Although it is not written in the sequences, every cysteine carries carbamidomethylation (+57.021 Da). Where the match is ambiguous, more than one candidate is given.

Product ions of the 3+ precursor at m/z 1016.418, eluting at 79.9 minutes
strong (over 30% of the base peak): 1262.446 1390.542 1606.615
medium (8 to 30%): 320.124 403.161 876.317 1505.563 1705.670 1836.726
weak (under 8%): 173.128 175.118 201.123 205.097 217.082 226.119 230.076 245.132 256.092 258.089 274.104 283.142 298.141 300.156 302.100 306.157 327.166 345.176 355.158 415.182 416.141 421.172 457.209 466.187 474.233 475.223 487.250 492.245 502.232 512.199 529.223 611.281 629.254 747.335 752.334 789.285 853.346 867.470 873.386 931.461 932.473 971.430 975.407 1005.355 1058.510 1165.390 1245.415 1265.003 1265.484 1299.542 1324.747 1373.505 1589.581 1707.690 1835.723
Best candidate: FGDTVYNDGELMVTDKPCESCYCMR
Match confidence: 0.99
Modifications: only the fixed ones
Elemental formula: C126H191N33O45S5
Explained intensity: 84%
Backbone bonds with an ion: 18 of 24
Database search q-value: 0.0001
From protein: VWFC domain-containing protein (g.37336, A0A1B6EM93)
Observed mass: 3046.232 Da
What each peak is:
- 175.12: y1 +R
- 306.16: y2 +M
- 466.19: y3 +C
- 629.25: y4 +Y
- 789.29: y5 +C
- 876.32: y6 +S
- 1005.36: y7 +E
- 1165.39: y8 +C
- 1262.45: y9 +P
- 1390.54: y10 +K
- 1505.56: y11 +D
- 1606.62: y12 +T
- 1705.67: y13 +V
- 853.35: y13++
- 1836.73: y14 +M
- 975.41: y15++ +L
- 205.10: b2 +FG
- 320.12: b3 +D
- 421.17: b4 +T
- 1245.42: y9-NH3
- 1373.51: y10-NH3
- 1589.58: y12-NH3
- 403.16: b4-H2O
- 502.23: b5-H2O
- 173.13: internal TV-CO
- 201.12: internal TV
- 217.08: internal DT
- 230.08: internal ND
- 245.13: internal LM
- 256.09: internal GDT-H2O
- 258.09: internal PC
- 274.10: internal GDT
- 300.16: internal GEL
- 302.10: internal DGE
- 327.17: internal TDK-H2O
- 345.18: internal TDK
- 415.18: internal DGEL
- 416.14: internal NDGE

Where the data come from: Conditions of this sample: organism: Cuerna striata; material: spermatostyles (pooled from several males); extract: SDS-PAGE gel slice, in-gel tryptic digest; fraction: gel slice 2. The proteins were cleaved with trypsin. Instrument = Orbitrap Fusion Lumos.